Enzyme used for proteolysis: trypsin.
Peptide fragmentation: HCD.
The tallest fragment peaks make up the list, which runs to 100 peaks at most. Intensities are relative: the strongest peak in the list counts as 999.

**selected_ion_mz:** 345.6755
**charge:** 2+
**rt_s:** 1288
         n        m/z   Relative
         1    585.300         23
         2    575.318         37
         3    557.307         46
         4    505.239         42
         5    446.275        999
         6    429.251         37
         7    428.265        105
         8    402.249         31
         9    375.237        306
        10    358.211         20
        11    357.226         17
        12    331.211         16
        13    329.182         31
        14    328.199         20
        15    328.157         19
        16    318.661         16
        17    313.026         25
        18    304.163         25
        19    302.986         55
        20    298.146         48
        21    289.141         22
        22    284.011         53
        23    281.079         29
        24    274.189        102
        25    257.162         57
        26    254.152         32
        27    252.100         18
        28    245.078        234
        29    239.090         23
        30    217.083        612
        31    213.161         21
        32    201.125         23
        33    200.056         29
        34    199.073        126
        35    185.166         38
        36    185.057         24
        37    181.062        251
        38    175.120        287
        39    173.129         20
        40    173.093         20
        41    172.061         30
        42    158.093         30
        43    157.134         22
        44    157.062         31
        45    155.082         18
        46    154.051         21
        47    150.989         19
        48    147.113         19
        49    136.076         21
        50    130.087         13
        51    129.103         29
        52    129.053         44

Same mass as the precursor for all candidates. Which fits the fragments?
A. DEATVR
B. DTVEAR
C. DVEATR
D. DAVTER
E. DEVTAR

A fits best.

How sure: 0.99
Identified fragments:
y1	175.12
y2	274.19
y3	375.24
y4	446.28
y5	575.32
b2	245.08
y1-NH3	158.09
y2-NH3	257.16
y3-H2O	357.23
y3-NH3	358.21
y4-H2O	428.27
y4-NH3	429.25
y5-H2O	557.31
a2	217.08
int. AT-H2O	155.08
int. AT	173.09
int. TV-CO	173.13
int. TV	201.13